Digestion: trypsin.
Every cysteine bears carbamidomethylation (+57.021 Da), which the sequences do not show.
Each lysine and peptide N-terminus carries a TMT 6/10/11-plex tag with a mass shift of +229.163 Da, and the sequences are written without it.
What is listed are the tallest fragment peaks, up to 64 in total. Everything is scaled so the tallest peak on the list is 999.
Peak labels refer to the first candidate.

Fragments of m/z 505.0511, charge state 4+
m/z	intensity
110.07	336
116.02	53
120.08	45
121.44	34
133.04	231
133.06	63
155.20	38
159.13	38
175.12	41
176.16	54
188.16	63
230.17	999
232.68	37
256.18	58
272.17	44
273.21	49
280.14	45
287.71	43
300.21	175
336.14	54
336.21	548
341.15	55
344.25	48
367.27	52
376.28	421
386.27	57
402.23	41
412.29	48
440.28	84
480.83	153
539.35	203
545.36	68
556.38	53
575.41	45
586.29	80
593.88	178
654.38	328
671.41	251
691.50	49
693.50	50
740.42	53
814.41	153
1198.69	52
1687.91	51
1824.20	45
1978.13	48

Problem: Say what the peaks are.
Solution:
376.28 → y1
367.27 → y2^2
480.83 → y4^2
545.36 → y5^2
593.88 → y6^2
386.27 → b1
556.38 → b3
671.41 → b4
336.21 → b4^2
586.29 → b8^2
440.28 → b2-17
539.35 → b3-17
654.38 → b4-17
814.41 → b5-17
341.15 → int PEN
133.04 → imm. C(cam)
230.17 → tag ion

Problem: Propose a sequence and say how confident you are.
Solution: RAVDCPENIKK
Certainty: 99%
Other possibilities: none found

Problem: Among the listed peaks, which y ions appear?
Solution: y1, y2, y4, y5 and y6.

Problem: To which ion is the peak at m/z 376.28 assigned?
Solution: At m/z 376.28: y1, corresponding to the last residue (K), charge 1+.